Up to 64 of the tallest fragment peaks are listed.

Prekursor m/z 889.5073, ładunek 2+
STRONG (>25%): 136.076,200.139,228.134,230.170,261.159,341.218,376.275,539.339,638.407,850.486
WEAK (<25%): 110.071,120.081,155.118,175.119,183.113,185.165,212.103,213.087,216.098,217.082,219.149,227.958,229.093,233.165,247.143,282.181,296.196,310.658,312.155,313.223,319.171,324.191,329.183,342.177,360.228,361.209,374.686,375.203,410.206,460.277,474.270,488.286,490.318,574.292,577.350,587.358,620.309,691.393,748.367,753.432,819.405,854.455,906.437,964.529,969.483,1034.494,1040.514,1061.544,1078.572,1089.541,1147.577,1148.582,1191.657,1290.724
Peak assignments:
m/z 120.08: immonium F
m/z 136.08: immonium Y
m/z 200.14: a_2
m/z 212.10: int NP
m/z 213.09: int PD
m/z 219.15: int FV-CO
m/z 228.13: b_2
m/z 229.09: int NN
m/z 230.17: tag ion
m/z 233.17: int LF-CO
m/z 247.14: int FV
m/z 261.16: int LF
m/z 312.16: int PDV
m/z 313.22: a_3
m/z 324.19: b_3-NH3
m/z 341.22: b_3
m/z 342.18: int INN
m/z 360.23: int LFV
m/z 376.28: y_1
m/z 474.27: int FVIN
m/z 488.29: b_4
m/z 539.34: y_2
m/z 587.36: b_5
m/z 638.41: y_3
m/z 753.43: y_4
m/z 850.49: y_5
m/z 964.53: y_6
m/z 1061.54: y_7-NH3
m/z 1078.57: y_7
m/z 1191.66: y_8
m/z 1290.72: y_9
Best hit: NILFVINNPDVYK[TMT6plex]
How sure: very strong, 99%
Precursor mass error: +1.3 ppm | Share of listed intensity explained: 74% | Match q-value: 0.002 | Taxon: Drosophila melanogaster | Precursor neutral mass: 1777.000 Da | Order not shown by the fragments: N1-I2

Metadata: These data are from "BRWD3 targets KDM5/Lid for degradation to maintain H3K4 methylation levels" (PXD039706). Sample from Drosophila melanogaster. Sample details: material: embryos; time: 18-24 h after egg laying; extract: anti-HA immunoprecipitation; mixed conditions: BRWD3-HA IP and Oregon-R control IP, 3 replicates each. The digesting enzyme was trypsin. MS instrument: Orbitrap Fusion | fragmentation: HCD.